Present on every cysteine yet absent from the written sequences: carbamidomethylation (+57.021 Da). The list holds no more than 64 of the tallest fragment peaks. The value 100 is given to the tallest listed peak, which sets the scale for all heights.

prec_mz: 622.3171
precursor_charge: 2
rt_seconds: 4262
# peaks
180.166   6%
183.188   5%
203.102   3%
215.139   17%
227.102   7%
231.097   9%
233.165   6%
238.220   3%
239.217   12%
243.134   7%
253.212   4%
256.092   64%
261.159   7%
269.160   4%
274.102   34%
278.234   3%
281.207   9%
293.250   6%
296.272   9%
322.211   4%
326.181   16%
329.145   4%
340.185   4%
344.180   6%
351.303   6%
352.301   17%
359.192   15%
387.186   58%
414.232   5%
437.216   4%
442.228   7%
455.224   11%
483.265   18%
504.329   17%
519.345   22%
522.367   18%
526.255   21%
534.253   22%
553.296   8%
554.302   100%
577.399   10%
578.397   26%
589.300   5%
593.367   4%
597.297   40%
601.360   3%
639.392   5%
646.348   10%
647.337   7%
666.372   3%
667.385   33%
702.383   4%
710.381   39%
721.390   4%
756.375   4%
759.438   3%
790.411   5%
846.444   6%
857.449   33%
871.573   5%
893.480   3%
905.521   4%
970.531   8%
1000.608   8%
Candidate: [Carbamyl]-TELFIAAEGIH
How sure: 99%
Elemental formula: C56H86N14O18
Calculated mass: 1242.6245 Da
Intensity explained: 48%
Cleavages seen: 8 of 10
Source protein: Large ribosomal subunit protein uL2 (RPL8, P62917)
Protein's organism: Homo sapiens
Observed mass: 1242.620 Da
Residues whose order the peaks leave open: T1-E2, I10-H11
Peaks accounted for:
269.160: y2+
326.181: y3+
455.224: y4+
526.255: y5+
597.297: y6+
710.381: y7+
857.449: y8+
970.531: y9+
274.102: b2+
387.186: b3+
534.253: b4+
647.337: b5+
437.216: y4-H2O+
256.092: b2-H2O+
359.192: a3+
215.139: internal-EL-CO
233.165: internal-LF-CO
243.134: internal-EL
261.159: internal-LF
329.145: internal-AAEG

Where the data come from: This one is from Homo sapiens. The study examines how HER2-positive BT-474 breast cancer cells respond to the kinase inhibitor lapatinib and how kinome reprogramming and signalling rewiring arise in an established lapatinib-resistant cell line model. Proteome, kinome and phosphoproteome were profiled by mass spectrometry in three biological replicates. Sample details: strain: BT-474; material: cultured breast cancer cells; extract: full proteome, hydrophilic strong anion exchange fractionation; fraction: 18. Fragmented by HCD.